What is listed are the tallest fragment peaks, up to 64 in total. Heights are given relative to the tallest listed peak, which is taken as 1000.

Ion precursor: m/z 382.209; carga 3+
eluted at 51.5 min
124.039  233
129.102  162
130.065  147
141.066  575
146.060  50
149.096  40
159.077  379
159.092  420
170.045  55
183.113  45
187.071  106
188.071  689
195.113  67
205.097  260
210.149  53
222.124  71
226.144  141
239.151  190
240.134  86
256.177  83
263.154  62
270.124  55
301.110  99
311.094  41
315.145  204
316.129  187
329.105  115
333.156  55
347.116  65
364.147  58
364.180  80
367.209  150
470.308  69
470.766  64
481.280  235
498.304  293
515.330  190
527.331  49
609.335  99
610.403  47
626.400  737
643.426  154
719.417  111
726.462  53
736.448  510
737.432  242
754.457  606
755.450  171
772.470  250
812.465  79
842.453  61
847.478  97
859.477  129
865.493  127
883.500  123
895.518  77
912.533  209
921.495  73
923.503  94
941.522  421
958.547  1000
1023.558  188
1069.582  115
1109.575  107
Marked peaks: 205.097: y1+ +W; 333.156: y2+ +Q; 859.477: y6+; 958.547: y7+ +V; 187.071: b2+ +GE; 812.465: b7+; 470.766: b8++ +Q; 315.145: y2-H2O+; 316.129: y2-NH3+; 842.453: y6-NH3+; 941.522: y7-NH3+; 1069.582: y8-H2O+; 923.503: b8-NH3+; 159.077: a2+; 498.304: int. EVRL; 527.331: int. RLEK; 159.092: W immonium
Leading candidate: GEVRLEKQW
Assignment confidence: almost certain, 99%
Modifications: none | Intensity explained: 33% | Cleavages seen: 4 of 8 | Protein's organism: Homo sapiens

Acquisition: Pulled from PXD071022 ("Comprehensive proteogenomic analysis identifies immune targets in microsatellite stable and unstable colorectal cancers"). Biological source: Homo sapiens. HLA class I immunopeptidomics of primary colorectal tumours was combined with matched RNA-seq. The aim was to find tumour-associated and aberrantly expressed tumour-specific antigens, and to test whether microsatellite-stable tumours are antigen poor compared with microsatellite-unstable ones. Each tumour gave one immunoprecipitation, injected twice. Experimental condition: material: primary tumor tissue (sigmoid colon); clinical group: colon adenocarcinoma; extract: HLA class I peptides (W6/32 immunoprecipitation). Take into account that no protease digestion was applied to these peptides. Acquisition was done on Orbitrap Ascend.